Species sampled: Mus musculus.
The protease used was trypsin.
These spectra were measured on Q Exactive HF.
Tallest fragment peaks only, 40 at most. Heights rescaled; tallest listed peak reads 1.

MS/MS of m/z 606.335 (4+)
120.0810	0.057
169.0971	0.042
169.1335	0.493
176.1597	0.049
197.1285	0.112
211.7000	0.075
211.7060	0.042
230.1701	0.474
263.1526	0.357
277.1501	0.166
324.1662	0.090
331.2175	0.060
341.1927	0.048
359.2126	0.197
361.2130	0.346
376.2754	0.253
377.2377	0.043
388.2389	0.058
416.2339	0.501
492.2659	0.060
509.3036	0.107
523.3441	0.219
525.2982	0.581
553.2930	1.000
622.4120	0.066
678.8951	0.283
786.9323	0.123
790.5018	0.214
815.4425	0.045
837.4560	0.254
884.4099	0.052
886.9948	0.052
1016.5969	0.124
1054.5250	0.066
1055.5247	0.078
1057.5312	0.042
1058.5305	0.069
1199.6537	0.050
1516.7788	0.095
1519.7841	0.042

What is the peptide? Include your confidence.
1. [TMT6plex]-EGHPVTSEPSRPEPAVFK[TMT6plex] [secure]

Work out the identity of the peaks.
376.28: y1
523.34: y2
622.41: y3
790.50: y5
1016.60: y7
678.90: y10^2
786.93: y12^2
837.46: y13^2
886.99: y14^2
359.21: b1
416.23: b2
553.29: b3
277.15: b3^2
331.22: a1
388.24: a2
525.30: a3
169.10: int PA
169.13: int PV-CO
197.13: int PV
341.19: int PSR
120.08: Imm-F
230.17: cleaved tag